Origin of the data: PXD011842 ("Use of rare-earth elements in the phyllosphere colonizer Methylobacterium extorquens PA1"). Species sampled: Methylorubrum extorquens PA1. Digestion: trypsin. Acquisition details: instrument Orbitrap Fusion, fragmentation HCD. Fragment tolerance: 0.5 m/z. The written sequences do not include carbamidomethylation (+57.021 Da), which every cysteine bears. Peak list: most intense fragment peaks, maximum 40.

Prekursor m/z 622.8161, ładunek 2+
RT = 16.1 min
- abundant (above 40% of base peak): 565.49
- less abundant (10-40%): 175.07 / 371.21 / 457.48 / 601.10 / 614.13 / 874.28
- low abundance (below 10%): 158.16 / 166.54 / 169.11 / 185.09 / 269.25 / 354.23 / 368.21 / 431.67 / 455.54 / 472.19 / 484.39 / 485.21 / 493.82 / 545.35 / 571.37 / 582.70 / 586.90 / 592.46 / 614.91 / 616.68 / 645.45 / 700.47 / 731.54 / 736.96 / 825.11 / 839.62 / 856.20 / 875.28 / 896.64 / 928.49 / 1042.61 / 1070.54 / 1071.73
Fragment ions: 371.21 [y3] | 472.19 [y4] | 571.37 [y5] | 700.47 [y6] | 457.48 [y8++] | 1042.61 [y9] | 565.49 [y10++] | 545.35 [b5] | 874.28 [b8] | 1070.54 [b10] | 158.16 [y1-NH3] | 354.23 [y3-NH3] | 185.09 [b2-H2O] | 175.07 [y1 or a2] | 875.28 [b8 13C] | 1071.73 [b10 13C]
Ranked matches:
1) DSEGREVTPVR (99%)
PTMs: none; Share of listed intensity explained: 62%; Neutral mass: 1243.618 Da; Order not fixed by the main ion series: G4-R5, P9-V10